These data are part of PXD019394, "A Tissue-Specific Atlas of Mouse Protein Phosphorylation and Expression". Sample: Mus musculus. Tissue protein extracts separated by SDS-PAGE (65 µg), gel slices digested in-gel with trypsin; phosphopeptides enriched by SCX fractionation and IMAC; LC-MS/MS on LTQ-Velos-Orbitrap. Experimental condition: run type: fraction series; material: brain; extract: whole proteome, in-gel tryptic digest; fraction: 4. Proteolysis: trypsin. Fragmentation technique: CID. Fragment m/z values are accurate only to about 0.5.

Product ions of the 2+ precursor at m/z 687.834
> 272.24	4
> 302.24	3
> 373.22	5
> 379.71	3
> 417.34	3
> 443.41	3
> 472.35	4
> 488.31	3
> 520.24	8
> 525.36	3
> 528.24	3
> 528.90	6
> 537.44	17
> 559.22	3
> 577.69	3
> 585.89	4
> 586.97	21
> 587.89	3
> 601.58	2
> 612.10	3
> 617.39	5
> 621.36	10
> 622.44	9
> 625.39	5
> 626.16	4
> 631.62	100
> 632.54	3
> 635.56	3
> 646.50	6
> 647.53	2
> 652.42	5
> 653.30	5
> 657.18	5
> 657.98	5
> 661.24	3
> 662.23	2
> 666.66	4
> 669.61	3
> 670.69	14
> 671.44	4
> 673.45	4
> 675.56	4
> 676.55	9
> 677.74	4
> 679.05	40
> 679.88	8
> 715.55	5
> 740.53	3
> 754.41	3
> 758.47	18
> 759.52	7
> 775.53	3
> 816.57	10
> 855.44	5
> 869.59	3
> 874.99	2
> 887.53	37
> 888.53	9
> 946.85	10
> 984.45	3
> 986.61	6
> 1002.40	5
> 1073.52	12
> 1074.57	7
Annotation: y2 +PR 272.24 | y3 +T 373.22 | y4 +F 520.24 | y5 +T 621.36 | y6 +H 758.47 | y6++ 379.71 | y7 +E 887.53 | y8 +W 1073.52 | y8++ 537.44 | y9++ +V 586.97 | b3 +MAV 302.24 | b4 +W 488.31 | b5 +E 617.39 | b6 +H 754.41 | b7 +T 855.44 | b8 +F 1002.40 | b8-H2O 984.45 | parent-H2O++ 679.05 | y6 isotope 759.52 | y7 isotope 888.53 | y8 isotope 1074.57
Top candidate: MAVWEHTFTPR, probability 0.99
Modifications: none
Calculated mass: 1373.6550 Da
Bond coverage: 8 of 10
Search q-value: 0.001
From protein: Nck-associated protein 1 (Nckap1, P28660)
Observed mass: 1373.653 Da
Residues the ladder does not order: M1-A2, P10-R11